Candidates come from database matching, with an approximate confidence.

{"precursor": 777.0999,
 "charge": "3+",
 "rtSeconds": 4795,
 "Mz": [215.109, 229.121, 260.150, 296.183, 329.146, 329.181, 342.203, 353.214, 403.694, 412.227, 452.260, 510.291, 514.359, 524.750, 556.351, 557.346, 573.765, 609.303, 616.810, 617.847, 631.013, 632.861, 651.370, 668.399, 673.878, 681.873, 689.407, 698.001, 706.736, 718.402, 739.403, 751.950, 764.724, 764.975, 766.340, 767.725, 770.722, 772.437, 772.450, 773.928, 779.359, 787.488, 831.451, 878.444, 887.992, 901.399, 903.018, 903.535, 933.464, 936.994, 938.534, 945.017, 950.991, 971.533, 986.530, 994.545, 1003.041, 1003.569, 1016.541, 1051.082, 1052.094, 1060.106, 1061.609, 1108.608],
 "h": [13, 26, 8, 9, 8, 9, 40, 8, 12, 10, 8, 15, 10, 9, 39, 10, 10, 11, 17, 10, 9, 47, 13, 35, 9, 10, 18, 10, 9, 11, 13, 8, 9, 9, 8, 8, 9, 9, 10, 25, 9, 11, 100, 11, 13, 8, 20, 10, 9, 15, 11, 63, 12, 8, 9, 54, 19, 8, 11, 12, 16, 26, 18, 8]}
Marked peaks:
- y5, 556.351
- y11²⁺, 617.847
- y12²⁺ +Q, 681.873
- y14²⁺ +LA, 773.928
- y15²⁺ +D, 831.451
- y16²⁺ +I, 887.992
- y17²⁺ +N, 945.017
- y18²⁺ +V, 994.545
- y19²⁺ +I, 1051.082
- y20²⁺ +D, 1108.608
- y20³⁺, 739.403
- b2 +LD, 229.121
- b3 +I, 342.203
- b6 +VNI, 668.399
- b18²⁺, 971.533
- b6-NH3, 651.370
Peptide call: LDIVNIDLAQNHNSILPALQK (very high)
Mods: none; Error: -1.0 ppm; Share of listed intensity explained: 45%; Bonds covered: 11 of 20; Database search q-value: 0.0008; Stretches of unproven order: L8-A9, N11-L16, P17-A18, L19-K21

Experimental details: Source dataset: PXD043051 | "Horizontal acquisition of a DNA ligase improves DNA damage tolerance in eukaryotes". Sample species: Adineta vaga. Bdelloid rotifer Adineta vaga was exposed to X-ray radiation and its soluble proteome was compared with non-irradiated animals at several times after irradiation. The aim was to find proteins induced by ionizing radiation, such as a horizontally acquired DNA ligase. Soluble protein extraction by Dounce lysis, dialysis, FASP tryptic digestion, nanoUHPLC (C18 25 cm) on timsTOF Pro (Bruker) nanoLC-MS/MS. Recorded for this sample: material: whole animal soluble protein extract. Protease used: trypsin. The data come from timsTOF Pro.